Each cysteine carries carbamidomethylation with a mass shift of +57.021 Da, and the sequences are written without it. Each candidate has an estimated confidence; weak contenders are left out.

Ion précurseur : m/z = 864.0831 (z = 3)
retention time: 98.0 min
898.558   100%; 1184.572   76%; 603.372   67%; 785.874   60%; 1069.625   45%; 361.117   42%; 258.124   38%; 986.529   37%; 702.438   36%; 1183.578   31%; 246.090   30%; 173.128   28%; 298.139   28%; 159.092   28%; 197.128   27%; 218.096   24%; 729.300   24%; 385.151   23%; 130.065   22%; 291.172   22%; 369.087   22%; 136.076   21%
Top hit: NMDWTVVDSENTEGNPVVTLELK [probable]
Modifications: none; Calculated mass: 2589.2268 Da; Error: +0.2 ppm; Cleavages seen: 6 of 22; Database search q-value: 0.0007; Species: Cajanus cajan; Precursor neutral mass: 2589.227 Da; Residues the ladder does not order: N1-M2, W4-E13, G14-N15, P16-V17, T19-K23
Labelled peaks:
y5 603.372
y6 702.438
y8 898.558
y10 1069.625
b2 246.090
b3 361.117
b6-H2O 729.300
a2 218.096
int. PV 197.128
immonium W 159.092

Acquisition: The sample was prepared from Cajanus cajan. The sample: material: leaf. The digesting enzyme was trypsin. The instrument was Q Exactive HF.